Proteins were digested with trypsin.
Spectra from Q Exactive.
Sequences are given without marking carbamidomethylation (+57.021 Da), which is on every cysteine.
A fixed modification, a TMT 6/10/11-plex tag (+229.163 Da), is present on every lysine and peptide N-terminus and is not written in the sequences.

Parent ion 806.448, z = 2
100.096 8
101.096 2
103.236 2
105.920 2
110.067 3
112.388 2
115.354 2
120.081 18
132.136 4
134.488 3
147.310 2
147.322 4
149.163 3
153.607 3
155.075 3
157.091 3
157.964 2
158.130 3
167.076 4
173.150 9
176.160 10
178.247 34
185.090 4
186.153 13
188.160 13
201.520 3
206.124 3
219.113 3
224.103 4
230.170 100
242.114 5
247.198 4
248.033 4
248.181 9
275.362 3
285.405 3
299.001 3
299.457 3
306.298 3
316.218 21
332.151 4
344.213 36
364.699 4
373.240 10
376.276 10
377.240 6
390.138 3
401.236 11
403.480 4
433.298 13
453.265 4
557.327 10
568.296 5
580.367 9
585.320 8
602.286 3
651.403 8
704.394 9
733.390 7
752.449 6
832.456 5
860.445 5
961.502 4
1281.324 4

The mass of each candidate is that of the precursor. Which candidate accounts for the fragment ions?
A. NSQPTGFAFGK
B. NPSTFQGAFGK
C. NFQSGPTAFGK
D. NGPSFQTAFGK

Option D: NGPSFQTAFGK. b and y ions matched in the spectrum: 6 for A, 6 for B, 8 for C and 10 for D.

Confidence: 99%
Labelled peaks: imm. F = 120.081 | int GPS-18 = 224.103 | tag ion = 230.170 | int GPS = 242.114 | a(1) = 316.218 | b(1) = 344.213 | a(2) = 373.240 | y(1) = 376.276 | b(2) = 401.236 | y(2) = 433.298 | a(4) = 557.327 | b(4)-17 = 568.296 | y(3) = 580.367 | b(4) = 585.320 | y(4) = 651.403 | y(5) = 752.449 | a(6) = 832.456 | b(6) = 860.445 | b(7) = 961.502